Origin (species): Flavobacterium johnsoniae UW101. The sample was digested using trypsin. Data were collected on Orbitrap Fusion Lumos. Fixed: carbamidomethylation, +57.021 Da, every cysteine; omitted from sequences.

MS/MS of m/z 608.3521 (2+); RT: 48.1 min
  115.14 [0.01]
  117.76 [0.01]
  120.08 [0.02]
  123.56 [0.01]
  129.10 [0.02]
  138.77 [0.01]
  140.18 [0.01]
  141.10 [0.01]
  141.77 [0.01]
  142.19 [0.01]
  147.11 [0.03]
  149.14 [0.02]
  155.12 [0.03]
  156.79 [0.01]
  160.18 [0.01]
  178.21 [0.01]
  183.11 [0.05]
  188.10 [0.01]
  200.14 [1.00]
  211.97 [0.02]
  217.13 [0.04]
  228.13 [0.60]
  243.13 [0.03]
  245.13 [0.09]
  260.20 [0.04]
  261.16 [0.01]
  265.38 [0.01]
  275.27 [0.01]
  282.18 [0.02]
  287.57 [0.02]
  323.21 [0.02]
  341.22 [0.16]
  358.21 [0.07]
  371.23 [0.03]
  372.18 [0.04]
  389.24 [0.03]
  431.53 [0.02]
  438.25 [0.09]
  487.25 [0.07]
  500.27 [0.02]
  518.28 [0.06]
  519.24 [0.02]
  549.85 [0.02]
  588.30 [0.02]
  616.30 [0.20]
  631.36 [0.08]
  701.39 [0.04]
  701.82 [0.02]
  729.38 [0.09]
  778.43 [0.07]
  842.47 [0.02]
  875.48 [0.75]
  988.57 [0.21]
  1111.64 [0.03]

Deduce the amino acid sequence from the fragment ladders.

The precursor at m/z 608.3521, charge 2+, has a neutral mass of 1214.690 Da.

y-ion ladder, read starting at the C-terminus, from H2O plus a proton (19.018):
y1 147.11: +128.09 = K
y2 260.20: +113.09 = L/I
y3 389.24: +129.04 = E
y4 518.28: +129.04 = E
y5 631.36: +113.08 = L/I
y6 778.43: +147.07 = F
y7 875.48: +97.05 = P
y8 988.57: +113.09 = L/I
Delta (MH+ - last y): 227.13 = a gap, perhaps A + R, or L/I + N, or Q + V

Here is the b series, read from the N-terminus and starting from a proton (1.007):
b2 228.13: +227.12 = a gap, perhaps A + R, or L/I + N, or Q + V
b3 341.22: +113.09 = L/I

These steps get as far as {227.12}LPFLEELK, leaving the gaps open. Leu and Ile weigh the same, so both are written L.

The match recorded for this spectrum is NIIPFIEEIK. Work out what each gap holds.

227.12 Da is NI, whose residues add up to 227.127.
Total: 1214.691 Da calculated, 1214.690 Da from the precursor.

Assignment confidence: 0.99
Assigned peaks: y_1 (147.11), y_2 (260.20), y_3 (389.24), y_4 (518.28), y_5 (631.36), y_6 (778.43), y_7 (875.48), y_7^2+ (438.25), y_8 (988.57), b_2 (228.13), b_3 (341.22), y_1-H2O (129.10), y_3-H2O (371.23), y_4-H2O (500.27), b_3-H2O (323.21), a_2 (200.14), internal PF-CO (217.13), internal IE (243.13), internal PF (245.13), internal FI (261.16), internal IPF (358.21), internal IEE (372.18), internal PFIE (487.25), internal PFIEE (616.30), internal PFIEEI (729.38), F immonium (120.08)